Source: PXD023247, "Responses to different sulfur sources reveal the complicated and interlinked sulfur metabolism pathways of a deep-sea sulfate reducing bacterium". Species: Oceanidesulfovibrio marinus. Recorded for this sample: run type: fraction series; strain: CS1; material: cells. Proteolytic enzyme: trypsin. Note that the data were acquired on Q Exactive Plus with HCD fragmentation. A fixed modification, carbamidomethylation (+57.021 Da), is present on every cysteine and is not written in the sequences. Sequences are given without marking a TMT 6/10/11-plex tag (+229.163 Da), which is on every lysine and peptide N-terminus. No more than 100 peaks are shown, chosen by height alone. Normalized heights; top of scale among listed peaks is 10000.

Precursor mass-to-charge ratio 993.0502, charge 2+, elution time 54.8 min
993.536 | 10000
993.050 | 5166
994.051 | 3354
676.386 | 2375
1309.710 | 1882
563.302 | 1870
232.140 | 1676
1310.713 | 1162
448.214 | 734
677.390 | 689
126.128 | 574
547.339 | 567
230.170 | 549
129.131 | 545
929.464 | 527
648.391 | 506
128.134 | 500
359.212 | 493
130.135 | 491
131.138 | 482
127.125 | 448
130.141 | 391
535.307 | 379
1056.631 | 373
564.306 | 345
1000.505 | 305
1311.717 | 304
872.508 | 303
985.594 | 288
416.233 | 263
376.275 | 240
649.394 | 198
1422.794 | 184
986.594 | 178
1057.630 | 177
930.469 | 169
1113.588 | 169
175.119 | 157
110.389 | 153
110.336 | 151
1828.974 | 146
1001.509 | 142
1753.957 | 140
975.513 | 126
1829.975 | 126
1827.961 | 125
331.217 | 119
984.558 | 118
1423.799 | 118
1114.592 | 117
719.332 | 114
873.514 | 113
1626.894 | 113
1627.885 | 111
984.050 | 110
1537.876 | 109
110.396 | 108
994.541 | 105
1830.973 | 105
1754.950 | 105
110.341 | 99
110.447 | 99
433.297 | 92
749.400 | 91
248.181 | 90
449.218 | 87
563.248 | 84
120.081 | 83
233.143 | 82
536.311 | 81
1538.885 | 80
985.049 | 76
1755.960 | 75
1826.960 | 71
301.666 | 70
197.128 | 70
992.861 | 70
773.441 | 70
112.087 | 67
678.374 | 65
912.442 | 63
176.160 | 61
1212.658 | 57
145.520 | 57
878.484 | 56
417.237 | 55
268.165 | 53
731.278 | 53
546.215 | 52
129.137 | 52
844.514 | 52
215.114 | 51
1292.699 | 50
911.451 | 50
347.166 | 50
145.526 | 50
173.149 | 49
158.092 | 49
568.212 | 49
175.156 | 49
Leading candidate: EGFIPVIAPIGVDTN(deam)GR
Probability correct: 0.99
Other candidates: none
Elemental formula: C87[13C]4H146N21[15N]O27; Error: +1.3 ppm; Matched intensity: 62%; Bond coverage: 13 of 16; Species: Oceanidesulfovibrio marinus; Precursor neutral mass: 1984.086 Da
Labelled peaks:
  112.09 imm(R-NH3)
  120.08 imm(F)
  126.13 reporter ion
  127.13 reporter ion
  128.13 reporter ion
  129.13 reporter ion
  129.14 reporter ion
  130.14 reporter ion
  130.14 reporter ion
  131.14 reporter ion
  158.09 y(1)-NH3
  175.12 y(1)
  197.13 int PV
  215.11 y(2)-NH3
  230.17 whole tag
  232.14 y(2)
  233.14 y(2) isotope
  268.17 int PIG
  331.22 a(1)
  347.17 y(3)
  359.21 b(1)
  416.23 b(2)
  417.24 b(2) isotope
  448.21 y(4)
  449.22 y(4) isotope
  535.31 a(3)
  536.31 a(3) isotope
  546.22 y(5)-NH3
  563.30 b(3)
  564.31 b(3) isotope
  648.39 a(4)
  649.39 a(4) isotope
  676.39 b(4)
  677.39 b(4) isotope
  719.33 y(7)
  773.44 b(5)
  844.51 a(6)
  872.51 b(6)
  873.51 b(6) isotope
  911.45 y(9)-H2O
  912.44 y(9)-NH3
  929.46 y(9)
  930.47 y(9) isotope
  984.05 precursor-H2O++
  984.56 precursor-H2O++ isotope
  985.59 b(7)
  986.59 b(7) isotope
  993.05 precursor++
  1000.51 y(10)
  1001.51 y(10) isotope
  1056.63 b(8)
  1057.63 b(8) isotope
  1113.59 y(11)
  1114.59 y(11) isotope
  1212.66 y(12)
  1309.71 y(13)
  1310.71 y(13) isotope
  1311.72 y(13) 2nd isotope
  1422.79 y(14)
  1423.80 y(14) isotope
  1537.88 b(13)
  1538.89 b(13) isotope
  1626.89 y(16)
  1627.89 y(16) isotope
  1753.96 b(15)
  1754.95 b(15) isotope
  1755.96 b(15) 2nd isotope